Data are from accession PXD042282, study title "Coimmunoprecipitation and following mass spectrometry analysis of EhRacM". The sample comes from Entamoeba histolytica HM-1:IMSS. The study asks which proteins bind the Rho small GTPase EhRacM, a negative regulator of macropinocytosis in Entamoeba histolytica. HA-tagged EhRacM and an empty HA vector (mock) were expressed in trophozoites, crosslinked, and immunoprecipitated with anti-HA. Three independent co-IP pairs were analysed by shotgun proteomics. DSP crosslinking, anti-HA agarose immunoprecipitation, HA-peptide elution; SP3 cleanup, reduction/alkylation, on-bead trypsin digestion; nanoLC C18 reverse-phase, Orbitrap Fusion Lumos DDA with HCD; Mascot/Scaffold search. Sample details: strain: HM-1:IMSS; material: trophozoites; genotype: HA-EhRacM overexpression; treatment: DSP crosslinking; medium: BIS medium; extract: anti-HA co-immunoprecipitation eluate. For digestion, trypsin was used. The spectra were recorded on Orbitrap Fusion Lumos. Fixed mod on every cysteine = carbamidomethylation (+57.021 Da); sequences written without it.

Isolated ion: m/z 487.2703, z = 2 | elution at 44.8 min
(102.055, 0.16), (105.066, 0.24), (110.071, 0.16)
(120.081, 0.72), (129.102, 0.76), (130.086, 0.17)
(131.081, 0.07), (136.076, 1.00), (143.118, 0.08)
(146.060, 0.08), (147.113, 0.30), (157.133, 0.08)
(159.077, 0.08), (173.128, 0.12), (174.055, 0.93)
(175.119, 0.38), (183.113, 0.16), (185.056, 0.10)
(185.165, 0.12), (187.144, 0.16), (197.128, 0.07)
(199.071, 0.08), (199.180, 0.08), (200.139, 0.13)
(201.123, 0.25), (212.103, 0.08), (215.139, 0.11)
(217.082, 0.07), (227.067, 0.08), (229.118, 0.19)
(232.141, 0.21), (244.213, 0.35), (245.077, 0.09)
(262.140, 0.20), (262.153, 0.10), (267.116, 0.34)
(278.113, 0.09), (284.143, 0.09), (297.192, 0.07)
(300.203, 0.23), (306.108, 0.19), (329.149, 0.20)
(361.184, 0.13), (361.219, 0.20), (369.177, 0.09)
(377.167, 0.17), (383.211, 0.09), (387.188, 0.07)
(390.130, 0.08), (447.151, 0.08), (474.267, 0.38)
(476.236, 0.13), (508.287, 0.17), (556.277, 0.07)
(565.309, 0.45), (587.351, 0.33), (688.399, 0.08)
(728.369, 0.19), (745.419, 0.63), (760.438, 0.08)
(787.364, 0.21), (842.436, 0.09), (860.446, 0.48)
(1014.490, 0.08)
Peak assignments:
175.119  y1+ +R
232.141  y2+ +G
361.184  y3+ +E
474.267  y4+ +I
587.351  y5+ +I
688.399  y6+ +T
745.419  y7+ +G
860.446  y8+ +N(+0.98)
229.118  b2+ +LN(+0.98)
387.188  b4+ +GT
842.436  y8-H2O+
369.177  b4-H2O+
201.123  a2+
102.055  imm(E)
Shortlist:
1) LN(+0.98)GTIIEGR, very high
Formula: C41H72N12O15 | Theoretical neutral mass: 972.5240 Da | Matched intensity: 26% | Bond coverage: 8 of 8 | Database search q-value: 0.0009 | Protein match: Polyadenylate-binding protein, putative (EHI_033250, C4M6Y2) | Order not fixed by the main ion series: none